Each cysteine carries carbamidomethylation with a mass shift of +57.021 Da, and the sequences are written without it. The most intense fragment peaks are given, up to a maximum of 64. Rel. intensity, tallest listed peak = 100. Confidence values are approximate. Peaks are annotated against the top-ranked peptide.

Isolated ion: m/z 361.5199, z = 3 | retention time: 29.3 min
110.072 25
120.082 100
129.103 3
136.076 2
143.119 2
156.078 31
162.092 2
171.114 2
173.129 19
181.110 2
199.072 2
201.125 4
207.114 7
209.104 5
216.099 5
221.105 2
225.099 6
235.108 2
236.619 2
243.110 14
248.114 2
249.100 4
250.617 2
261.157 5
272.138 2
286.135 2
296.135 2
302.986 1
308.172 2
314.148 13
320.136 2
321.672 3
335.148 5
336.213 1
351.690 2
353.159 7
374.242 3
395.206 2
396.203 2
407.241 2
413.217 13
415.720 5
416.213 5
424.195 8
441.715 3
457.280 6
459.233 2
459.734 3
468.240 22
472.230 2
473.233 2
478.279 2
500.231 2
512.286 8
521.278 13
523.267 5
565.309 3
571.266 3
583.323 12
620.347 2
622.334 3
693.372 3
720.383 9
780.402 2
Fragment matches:
H immonium	110.072
F immonium	120.082
int. AV-CO	143.119
y1	156.078
int. AV	171.114
int. HA-CO	181.110
y4^2	207.114
int. HA	209.104
int. SQ	216.099
y2-H2O	225.099
b2	235.108
y2	243.110
b4^2	250.617
b5^2	286.135
y3-H2O	296.135
int. HAV	308.172
y3	314.148
int. SQH-H2O	335.148
y7-H2O^2	351.690
int. SQH	353.159
y4-H2O	395.206
int. HAVV	407.241
y4	413.217
y8-H2O^2	415.720
y8-NH3^2	416.213
int. SQHA	424.195
y9-H2O^2	459.233
y9^2	468.240
a4	472.230
b4	500.231
y5	512.286
y6-H2O	565.309
b5	571.266
y6	583.323
y7	720.383
Best hit: FSQHAVVASH
Match probability: 99%
Mods: none; Molecular formula: C48H71N15O14; Precursor error: +6.8 ppm; Explained intensity: 76%; Bond coverage: 9 of 9; Protein: ATP-sensitive inward rectifier potassium channel 10 (KCNJ10, P78508); Residues: 181-190; Taxon: Homo sapiens; Precursor neutral mass: 1081.538 Da; Order not shown by the fragments: none

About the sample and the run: Taxon: Homo sapiens. The spectra were recorded with HCD fragmentation.